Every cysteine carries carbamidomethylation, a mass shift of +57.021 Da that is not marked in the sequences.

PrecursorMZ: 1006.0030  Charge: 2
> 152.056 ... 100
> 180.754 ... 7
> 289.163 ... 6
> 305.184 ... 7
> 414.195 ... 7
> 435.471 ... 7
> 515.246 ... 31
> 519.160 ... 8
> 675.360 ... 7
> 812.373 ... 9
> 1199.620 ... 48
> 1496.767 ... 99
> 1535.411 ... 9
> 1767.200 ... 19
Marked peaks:
y3	305.184
b4	414.195
b5	515.246
y6	675.360
b8	812.373
y11	1199.620
y14	1496.767
Candidate sequences: {"TPTNTPAEPAEQVQEITGK": "90%"}
Calculated monoisotopic mass: 2009.9906 Da
Mass error: +0.4 ppm
Matched intensity: 57%
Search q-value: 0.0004
Protein match: Nucleolar protein 16 (CELE_F49E2.5, A0A4V0IKJ7)
Residues: 196-214
Taxon: Caenorhabditis elegans
Neutral mass: 2009.991 Da

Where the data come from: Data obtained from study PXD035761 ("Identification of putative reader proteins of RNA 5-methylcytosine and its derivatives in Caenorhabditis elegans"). Material from Caenorhabditis elegans was analysed. Sample details: material: whole worm lysate, RNA bait pulldown; time: gravid adult; medium: NGM plates with E. coli HB101. Protein cleavage by trypsin. Which instrument? Q Exactive. Multiply charged fragments may be listed at their singly charged m/z, since the data were charge-deconvoluted.